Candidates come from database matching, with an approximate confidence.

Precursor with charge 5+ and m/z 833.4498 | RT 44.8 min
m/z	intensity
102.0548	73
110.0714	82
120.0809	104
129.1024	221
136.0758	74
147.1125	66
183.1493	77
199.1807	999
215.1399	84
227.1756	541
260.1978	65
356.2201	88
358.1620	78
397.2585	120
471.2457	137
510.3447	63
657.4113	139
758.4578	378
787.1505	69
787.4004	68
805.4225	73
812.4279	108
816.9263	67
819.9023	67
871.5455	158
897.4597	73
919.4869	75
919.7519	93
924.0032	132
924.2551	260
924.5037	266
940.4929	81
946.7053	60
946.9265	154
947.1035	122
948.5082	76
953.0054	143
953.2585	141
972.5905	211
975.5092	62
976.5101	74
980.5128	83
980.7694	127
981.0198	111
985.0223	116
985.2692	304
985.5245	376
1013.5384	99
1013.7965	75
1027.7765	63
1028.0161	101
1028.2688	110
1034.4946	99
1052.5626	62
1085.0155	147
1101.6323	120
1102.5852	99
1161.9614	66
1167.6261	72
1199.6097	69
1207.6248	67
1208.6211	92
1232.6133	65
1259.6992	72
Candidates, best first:
1) LLEDPLAESLLRGDVKPGDKIEAVETDGTETLTFLHIK | highly likely
Modifications: none
Calculated mass: 4162.2049 Da
Explained intensity: 47%
Protein: ATPase AAA-2 domain protein (Amuc_0059, B2ULB6)
Location: 802-839
Species: Akkermansia muciniphila
Observed mass: 4162.213 Da
Residues whose order the peaks leave open: P5-G13, D14-K16, P17-D27, G28-T29
Fragment assignments: 102.05 -> E immonium, 110.07 -> H immonium, 120.08 -> F immonium, 129.10 -> y1-H2O, 147.11 -> y1, 199.18 -> a2, 215.14 -> int. TL, 227.18 -> b2, 260.20 -> y2, 356.22 -> b3, 358.16 -> int. LED, 397.26 -> y3, 471.25 -> b4, 510.34 -> y4, 657.41 -> y5, 758.46 -> y6, 805.42 -> y22³⁺, 871.55 -> y7, 919.49 -> y25³⁺, 972.59 -> y8, 1101.63 -> y9, 1207.62 -> y22²⁺, 1259.70 -> y11

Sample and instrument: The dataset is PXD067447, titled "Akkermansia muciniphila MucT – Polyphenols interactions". The sample was obtained from Akkermansia muciniphila ATCC BAA-835. Experimental condition: strain: MucT (ATCC BAA-835); material: cells; medium: basal medium; treatment: vehicle control; time: 12 h. Protease for the digest: trypsin. Fragmentation by HCD; spectra measured on Orbitrap Exploris 480.